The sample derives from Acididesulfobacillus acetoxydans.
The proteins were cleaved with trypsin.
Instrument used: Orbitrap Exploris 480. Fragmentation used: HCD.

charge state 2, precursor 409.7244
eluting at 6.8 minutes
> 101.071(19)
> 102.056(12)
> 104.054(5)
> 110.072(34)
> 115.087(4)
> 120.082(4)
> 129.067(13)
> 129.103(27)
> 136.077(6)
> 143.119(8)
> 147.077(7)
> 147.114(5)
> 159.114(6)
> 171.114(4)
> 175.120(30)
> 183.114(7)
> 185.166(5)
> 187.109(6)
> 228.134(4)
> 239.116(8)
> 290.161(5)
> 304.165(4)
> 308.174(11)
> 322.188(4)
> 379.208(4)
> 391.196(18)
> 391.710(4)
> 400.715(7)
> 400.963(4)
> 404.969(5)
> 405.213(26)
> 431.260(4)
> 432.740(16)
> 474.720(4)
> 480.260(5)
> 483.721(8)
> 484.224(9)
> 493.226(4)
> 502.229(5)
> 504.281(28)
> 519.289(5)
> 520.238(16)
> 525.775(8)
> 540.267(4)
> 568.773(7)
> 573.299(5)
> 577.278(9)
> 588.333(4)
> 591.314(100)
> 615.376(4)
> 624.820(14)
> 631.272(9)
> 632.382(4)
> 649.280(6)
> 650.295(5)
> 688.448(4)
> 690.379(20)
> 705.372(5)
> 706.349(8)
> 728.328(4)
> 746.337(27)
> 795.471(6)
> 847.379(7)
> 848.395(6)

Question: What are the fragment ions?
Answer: 591.314 [y(5)] | 175.120 [y(1)] | 504.281 [y(4)] | 405.213 [y(3)] | 690.379 [y(6)] | 101.071 [a(2)] | 129.067 [b(2)] | 102.056 [immonium E] | 400.715 [prec-H2O++] | 573.299 [y(5)-H2O] | 228.134 [b(3)] | 304.165 [y(2)]

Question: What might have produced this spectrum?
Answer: GAVSVTER
Confidence in the match: confident, 99%
Next best: none found
Looks chimeric with: AGIHTPEESER (3+, m/z 409.20): 391.196 [y(3)] | 480.260 [b(5)] | 520.238 [y(4)] | 649.280 [y(5)] | 746.337 [y(6)] | 847.379 [y(7)]